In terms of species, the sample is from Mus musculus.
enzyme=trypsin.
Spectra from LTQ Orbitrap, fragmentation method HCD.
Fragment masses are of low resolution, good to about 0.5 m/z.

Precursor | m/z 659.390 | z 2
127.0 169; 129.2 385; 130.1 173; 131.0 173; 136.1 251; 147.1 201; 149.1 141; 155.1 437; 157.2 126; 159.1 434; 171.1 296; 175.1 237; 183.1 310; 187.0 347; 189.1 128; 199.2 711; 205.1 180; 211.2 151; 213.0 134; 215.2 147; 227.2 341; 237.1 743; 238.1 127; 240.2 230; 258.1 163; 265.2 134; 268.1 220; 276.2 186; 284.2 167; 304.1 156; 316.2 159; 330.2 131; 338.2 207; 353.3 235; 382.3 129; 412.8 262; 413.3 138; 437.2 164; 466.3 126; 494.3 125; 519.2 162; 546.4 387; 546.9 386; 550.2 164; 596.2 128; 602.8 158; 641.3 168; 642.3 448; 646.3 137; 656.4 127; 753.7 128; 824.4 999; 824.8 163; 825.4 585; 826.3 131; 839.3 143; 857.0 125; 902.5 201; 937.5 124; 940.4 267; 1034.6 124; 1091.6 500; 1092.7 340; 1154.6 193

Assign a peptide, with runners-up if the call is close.
1. ILGPIPAHMIQK - 0.99

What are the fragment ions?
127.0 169 [?]; 129.2 385 [y1-H2O]; 130.1 173 [?]; 131.0 173 [?]; 136.1 251 [?]; 147.1 201 [y1]; 149.1 141 [?]; 155.1 437 [?]; 157.2 126 [?]; 159.1 434 [?]; 171.1 296 [?]; 175.1 237 [?]; 183.1 310 [?]; 187.0 347 [?]; 189.1 128 [?]; 199.2 711 [a2]; 205.1 180 [?]; 211.2 151 [?]; 213.0 134 [?]; 215.2 147 [?]; 227.2 341 [b2]; 237.1 743 [?]; 238.1 127 [?]; 240.2 230 [?]; 258.1 163 [y2-NH3]; 265.2 134 [?]; 268.1 220 [?]; 276.2 186 [?]; 284.2 167 [b3]; 304.1 156 [?]; 316.2 159 [?]; 330.2 131 [?]; 338.2 207 [?]; 353.3 235 [a4]; 382.3 129 [?]; 412.8 262 [y7++]; 413.3 138 [?]; 437.2 164 [?]; 466.3 126 [a5]; 494.3 125 [b5]; 519.2 162 [y4]; 546.4 387 [y10++]; 546.9 386 [?]; 550.2 164 [?]; 596.2 128 [?]; 602.8 158 [y11++]; 641.3 168 [?]; 642.3 448 [?]; 646.3 137 [?]; 656.4 127 [y5]; 753.7 128 [?]; 824.4 999 [y7]; 824.8 163 [?]; 825.4 585 [?]; 826.3 131 [?]; 839.3 143 [?]; 857.0 125 [?]; 902.5 201 [?]; 937.5 124 [y8]; 940.4 267 [?]; 1034.6 124 [y9]; 1091.6 500 [y10]; 1092.7 340 [y10 iso1]; 1154.6 193 [b11-NH3]